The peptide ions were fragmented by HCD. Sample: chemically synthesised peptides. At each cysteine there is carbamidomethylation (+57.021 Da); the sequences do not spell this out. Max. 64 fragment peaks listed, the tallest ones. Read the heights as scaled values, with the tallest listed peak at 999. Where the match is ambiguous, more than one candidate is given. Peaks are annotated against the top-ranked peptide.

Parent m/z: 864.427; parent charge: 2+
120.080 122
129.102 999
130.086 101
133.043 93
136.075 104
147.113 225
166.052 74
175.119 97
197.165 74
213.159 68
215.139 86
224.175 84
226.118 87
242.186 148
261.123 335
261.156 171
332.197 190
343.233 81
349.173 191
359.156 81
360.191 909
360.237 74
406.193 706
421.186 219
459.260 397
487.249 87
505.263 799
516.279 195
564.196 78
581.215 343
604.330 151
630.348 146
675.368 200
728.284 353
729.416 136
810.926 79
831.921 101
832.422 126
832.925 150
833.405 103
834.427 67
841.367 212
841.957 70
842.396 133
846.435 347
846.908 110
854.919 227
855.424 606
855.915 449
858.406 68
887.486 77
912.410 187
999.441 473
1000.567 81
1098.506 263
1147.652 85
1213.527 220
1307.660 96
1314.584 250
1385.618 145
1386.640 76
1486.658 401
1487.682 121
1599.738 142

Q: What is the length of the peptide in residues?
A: The peptide has 15 residues.

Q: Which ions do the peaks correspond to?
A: 120.080 imm(F), 129.102 y1-H2O, 130.086 y1-NH3, 133.043 imm(C(cam)), 147.113 y1, 215.139 internal LT, 224.175 b2-H2O, 242.186 b2, 261.156 y2, 332.197 internal ALF, 343.233 b3, 421.186 y3, 564.196 y4-NH3, 581.215 y4, 630.348 b6, 728.284 y5, 729.416 b7, 841.367 y6, 855.424 p-H2O(2+), 855.915 p-NH3(2+), 887.486 b9, 912.410 y7, 999.441 y8, 1000.567 b10, 1098.506 y9, 1147.652 b11, 1213.527 y10, 1307.660 b12, 1314.584 y11, 1385.618 y12, 1486.658 y13, 1599.738 y14

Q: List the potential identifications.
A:
- KLTATDVSALFCCNK (very high, 99%)

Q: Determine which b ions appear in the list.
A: b2, b3, b6, b7, b9, b10, b11 and b12.